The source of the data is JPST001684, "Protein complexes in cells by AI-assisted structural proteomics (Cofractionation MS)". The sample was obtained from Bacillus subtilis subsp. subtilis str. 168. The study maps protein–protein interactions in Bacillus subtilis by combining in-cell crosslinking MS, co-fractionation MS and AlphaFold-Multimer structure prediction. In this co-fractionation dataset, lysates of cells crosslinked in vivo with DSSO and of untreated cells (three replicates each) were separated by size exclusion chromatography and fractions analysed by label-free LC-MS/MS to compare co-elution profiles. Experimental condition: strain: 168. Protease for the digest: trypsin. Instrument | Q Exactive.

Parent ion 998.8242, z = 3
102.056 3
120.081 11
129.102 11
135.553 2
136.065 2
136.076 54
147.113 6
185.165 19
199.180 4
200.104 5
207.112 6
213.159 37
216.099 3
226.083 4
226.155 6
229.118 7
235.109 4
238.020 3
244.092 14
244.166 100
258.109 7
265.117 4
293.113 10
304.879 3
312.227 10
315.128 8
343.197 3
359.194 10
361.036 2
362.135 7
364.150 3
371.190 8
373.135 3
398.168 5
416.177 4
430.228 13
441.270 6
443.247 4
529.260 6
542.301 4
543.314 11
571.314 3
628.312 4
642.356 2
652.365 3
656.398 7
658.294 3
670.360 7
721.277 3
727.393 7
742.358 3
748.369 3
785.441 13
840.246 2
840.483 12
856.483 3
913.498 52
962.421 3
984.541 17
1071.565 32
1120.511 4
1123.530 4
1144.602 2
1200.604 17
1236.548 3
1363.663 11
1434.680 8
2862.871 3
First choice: VLVETGAGLGSGFENEAYESAGAEIIADPK 99%
Elemental formula: C131H204N32O48; Error: +0.1 ppm; Explained intensity: 85%; Backbone bonds with an ion: 18 of 29; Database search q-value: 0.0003; Protein: Alanine dehydrogenase (ald, Q08352); Protein positions: 33-62
Peak assignments: [(102.056, "imm E"), (120.081, "imm F"), (129.102, "y1-H2O"), (136.076, "imm Y"), (147.113, "y1"), (185.165, "a2"), (200.104, "internal-AGA"), (207.112, "internal-AY-CO"), (213.159, "b2"), (216.099, "internal-SAG"), (226.083, "internal-EN-H2O"), (226.155, "y2-H2O"), (229.118, "internal-VE"), (235.109, "internal-AY"), (244.092, "internal-EN"), (244.166, "y2"), (258.109, "internal-GAE"), (265.117, "internal-YE-CO"), (293.113, "internal-YE"), (312.227, "b3"), (315.128, "internal-NEA"), (359.194, "y3"), (364.150, "internal-EAY"), (371.190, "internal-GAEI"), (373.135, "internal-ENE"), (430.228, "y4"), (441.270, "b4"), (443.247, "internal-LVET"), (543.314, "y5"), (652.365, "b7-H2O"), (656.398, "y6"), (727.393, "b8"), (785.441, "y7"), (840.483, "b9"), (856.483, "y8"), (913.498, "y9"), (984.541, "b11"), (1071.565, "y11"), (1200.604, "y12"), (1363.663, "y13")]